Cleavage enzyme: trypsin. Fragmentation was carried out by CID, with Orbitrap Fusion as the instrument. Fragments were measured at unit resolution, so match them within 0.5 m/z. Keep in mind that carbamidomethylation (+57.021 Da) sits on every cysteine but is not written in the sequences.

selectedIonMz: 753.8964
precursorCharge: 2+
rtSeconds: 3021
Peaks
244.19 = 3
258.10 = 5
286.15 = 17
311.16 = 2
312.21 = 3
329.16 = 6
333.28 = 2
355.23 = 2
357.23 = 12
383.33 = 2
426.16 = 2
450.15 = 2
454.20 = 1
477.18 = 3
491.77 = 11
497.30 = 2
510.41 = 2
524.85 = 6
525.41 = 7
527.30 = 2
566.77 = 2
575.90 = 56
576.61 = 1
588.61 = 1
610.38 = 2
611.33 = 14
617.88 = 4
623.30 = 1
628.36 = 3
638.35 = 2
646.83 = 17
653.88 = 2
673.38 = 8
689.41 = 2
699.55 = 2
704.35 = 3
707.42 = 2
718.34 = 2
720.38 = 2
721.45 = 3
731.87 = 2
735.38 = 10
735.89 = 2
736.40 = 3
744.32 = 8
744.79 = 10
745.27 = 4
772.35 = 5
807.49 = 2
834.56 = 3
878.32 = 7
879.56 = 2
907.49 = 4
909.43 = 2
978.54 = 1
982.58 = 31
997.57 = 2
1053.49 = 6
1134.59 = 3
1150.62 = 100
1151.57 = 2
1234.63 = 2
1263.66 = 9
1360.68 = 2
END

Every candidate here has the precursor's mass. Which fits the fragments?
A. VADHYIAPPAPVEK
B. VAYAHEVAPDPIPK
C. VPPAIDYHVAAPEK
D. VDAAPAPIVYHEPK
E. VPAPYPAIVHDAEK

Best fit: D

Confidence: 0.99
Explained peaks:
y10 1150.62
y10^2 575.90
y8 982.58
b3 286.15
y12^2 646.83
y11^2 611.33
b4 357.23
y8^2 491.77
b8 735.38
precursor-H2O^2 744.79
b12 1263.66
y5 673.38
b6 525.41
a4 329.16
y9 1053.49
y6 772.35
a3 258.10
b11 1134.59
y13^2 704.35
b9 834.56
y2 244.19
a8 707.42
y10 iso1 1151.57
y3-H2O 355.23
y4 510.41
a6 497.30
y9^2 527.30
b8-NH3 718.34
a5 426.16
b10 997.57
b13 1360.68
b5 454.20